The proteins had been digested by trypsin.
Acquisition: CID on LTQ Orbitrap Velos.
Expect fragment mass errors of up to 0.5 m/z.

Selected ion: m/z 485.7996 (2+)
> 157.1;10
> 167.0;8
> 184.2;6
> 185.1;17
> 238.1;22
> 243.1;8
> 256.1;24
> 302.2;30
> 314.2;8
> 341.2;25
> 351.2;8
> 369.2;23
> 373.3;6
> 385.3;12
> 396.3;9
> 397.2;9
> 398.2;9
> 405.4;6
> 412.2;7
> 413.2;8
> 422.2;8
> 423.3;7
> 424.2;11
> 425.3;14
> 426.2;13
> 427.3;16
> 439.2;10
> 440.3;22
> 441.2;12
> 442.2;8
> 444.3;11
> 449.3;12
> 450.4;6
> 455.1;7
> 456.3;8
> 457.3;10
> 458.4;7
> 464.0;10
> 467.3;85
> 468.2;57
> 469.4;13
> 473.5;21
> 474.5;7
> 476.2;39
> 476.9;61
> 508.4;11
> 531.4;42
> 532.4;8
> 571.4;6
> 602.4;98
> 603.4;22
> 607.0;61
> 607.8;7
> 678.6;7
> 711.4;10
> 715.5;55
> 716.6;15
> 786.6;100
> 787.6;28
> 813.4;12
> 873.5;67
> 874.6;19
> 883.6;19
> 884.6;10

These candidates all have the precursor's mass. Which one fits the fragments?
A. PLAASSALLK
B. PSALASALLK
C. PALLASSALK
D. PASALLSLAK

Which one? B, PSALASALLK.

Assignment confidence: 99%
Assignments: {"157.1": "a2", "185.1": "b2", "238.1": "b3-H2O", "243.1": "y2-NH3", "256.1": "b3", "302.2": "y6^2", "341.2": "a4", "351.2": "b4-H2O", "369.2": "b4", "373.3": "y3", "412.2": "a5", "422.2": "b5-H2O", "427.3": "y4-NH3", "440.3": "b5", "444.3": "y4", "476.9": "precursor-H2O^2", "531.4": "y5", "532.4": "y5 13C", "602.4": "y6", "603.4": "y6 13C", "711.4": "b8", "715.5": "y7", "716.6": "y7 13C", "786.6": "y8", "787.6": "y8 13C", "873.5": "y9", "874.6": "y9 13C"}